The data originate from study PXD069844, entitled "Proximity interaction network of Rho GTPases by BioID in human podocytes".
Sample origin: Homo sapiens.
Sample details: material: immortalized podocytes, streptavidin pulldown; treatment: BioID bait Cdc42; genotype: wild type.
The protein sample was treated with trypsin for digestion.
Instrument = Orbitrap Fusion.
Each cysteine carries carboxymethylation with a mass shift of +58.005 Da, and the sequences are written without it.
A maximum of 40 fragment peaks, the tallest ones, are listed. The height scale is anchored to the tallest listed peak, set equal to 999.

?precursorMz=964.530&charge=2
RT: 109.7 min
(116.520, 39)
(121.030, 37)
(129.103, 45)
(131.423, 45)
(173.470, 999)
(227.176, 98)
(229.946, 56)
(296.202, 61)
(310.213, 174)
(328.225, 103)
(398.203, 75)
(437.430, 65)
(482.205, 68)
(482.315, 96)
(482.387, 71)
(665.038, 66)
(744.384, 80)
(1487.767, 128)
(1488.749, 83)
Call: IITIPATQLAQCQLQTK
Confidence: 0.60
Close rivals: none close
Observed mass: 1927.045 Da
Annotation:
1487.767,y(13)
744.384,y(13)++
227.176,b(2)
328.225,b(3)
129.103,y(1)-H2O
310.213,b(3)-H2O
398.203,int PATQ